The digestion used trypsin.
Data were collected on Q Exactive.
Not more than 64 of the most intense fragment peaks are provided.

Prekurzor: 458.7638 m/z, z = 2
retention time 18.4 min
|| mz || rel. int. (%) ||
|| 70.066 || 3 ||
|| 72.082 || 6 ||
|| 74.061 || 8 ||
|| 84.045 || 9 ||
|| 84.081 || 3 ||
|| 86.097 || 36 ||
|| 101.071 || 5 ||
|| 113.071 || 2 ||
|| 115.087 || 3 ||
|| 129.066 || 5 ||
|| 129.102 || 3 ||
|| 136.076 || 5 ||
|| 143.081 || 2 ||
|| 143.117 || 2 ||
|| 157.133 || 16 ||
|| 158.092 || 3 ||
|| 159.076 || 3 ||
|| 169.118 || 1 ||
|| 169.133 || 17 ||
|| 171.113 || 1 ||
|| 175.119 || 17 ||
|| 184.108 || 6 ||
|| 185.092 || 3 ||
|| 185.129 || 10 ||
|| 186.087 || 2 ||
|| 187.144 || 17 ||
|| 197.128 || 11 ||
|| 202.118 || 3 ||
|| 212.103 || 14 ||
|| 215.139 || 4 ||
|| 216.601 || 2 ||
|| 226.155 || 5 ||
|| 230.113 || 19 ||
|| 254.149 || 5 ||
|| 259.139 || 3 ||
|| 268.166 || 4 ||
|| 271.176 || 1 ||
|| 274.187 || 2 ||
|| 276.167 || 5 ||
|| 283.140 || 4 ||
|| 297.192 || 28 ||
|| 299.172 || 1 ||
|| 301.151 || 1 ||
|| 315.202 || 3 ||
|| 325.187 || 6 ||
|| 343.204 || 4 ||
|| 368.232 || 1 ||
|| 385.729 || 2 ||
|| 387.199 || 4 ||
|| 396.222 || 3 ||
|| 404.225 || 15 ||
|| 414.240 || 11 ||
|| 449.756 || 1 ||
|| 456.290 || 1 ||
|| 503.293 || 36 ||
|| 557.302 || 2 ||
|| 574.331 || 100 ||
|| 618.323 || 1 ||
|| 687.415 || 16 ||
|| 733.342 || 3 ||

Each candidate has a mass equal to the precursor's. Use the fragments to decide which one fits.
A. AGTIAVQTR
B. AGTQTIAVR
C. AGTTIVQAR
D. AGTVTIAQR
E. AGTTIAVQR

Best fit: A

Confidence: secure, 99%
Identified fragments: imm(V) at 72.082 | imm(T) at 74.061 | imm(Q-NH3) at 84.045 | imm(L/I) at 86.097 | a2 at 101.071 | b2 at 129.066 | internal AV-CO at 143.117 | internal IA-CO at 157.133 | y1-NH3 at 158.092 | internal GT at 159.076 | internal AV at 171.113 | y1 at 175.119 | internal IA at 185.129 | internal TI-CO at 187.144 | internal TI-H2O at 197.128 | a3 at 202.118 | b3-H2O at 212.103 | internal TI at 215.139 | b3 at 230.113 | y2-NH3 at 259.139 | y2 at 276.167 | internal AVQ at 299.172 | b4-H2O at 325.187 | y7-H2O++ at 385.729 | y3-NH3 at 387.199 | b5-H2O at 396.222 | y3 at 404.225 | precursor-H2O++ at 449.756 | y4 at 503.293 | y5-NH3 at 557.302 | y5 at 574.331 | y6 at 687.415